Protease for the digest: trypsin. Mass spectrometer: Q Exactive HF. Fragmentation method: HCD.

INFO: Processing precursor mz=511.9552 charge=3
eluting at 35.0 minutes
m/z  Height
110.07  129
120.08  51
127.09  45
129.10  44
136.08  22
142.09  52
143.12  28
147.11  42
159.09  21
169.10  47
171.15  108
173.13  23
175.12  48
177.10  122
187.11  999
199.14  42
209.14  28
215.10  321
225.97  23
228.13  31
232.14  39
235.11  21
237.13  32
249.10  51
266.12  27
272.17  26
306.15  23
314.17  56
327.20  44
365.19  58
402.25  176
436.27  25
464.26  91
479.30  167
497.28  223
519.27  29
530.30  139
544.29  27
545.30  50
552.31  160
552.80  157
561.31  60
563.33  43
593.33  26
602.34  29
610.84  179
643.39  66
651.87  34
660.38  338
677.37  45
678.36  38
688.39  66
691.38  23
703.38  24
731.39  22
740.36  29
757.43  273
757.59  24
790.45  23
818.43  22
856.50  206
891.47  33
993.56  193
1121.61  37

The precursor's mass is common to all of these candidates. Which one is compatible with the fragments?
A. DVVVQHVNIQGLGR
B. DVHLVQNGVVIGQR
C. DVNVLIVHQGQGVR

Final answer: A, DVVVQHVNIQGLGR. The b and y ion matches total 17 for A, 3 for B and 6 for C.

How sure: 0.99
Peak assignments: 175.12 = y1 +R, 232.14 = y2 +G, 402.25 = y4 +GL, 530.30 = y5 +Q, 643.39 = y6 +I, 757.43 = y7 +N, 856.50 = y8 +V, 993.56 = y9 +H, 497.28 = y9(2+), 1121.61 = y10 +Q, 561.31 = y10(2+), 610.84 = y11(2+) +V, 660.38 = y12(2+) +V, 215.10 = b2 +DV, 314.17 = b3 +V, 678.36 = b6 +VQH, 891.47 = b8 +VN, 552.80 = y10-17(2+), 602.34 = y11-17(2+), 187.11 = a2, 171.15 = internal VV-28, 199.14 = internal VV, 209.14 = internal HV-28, 228.13 = internal VQ, 237.13 = internal HV, 266.12 = internal QH, 327.20 = internal VVQ, 365.19 = internal VQH, 464.26 = internal VVQH, 110.07 = immonium H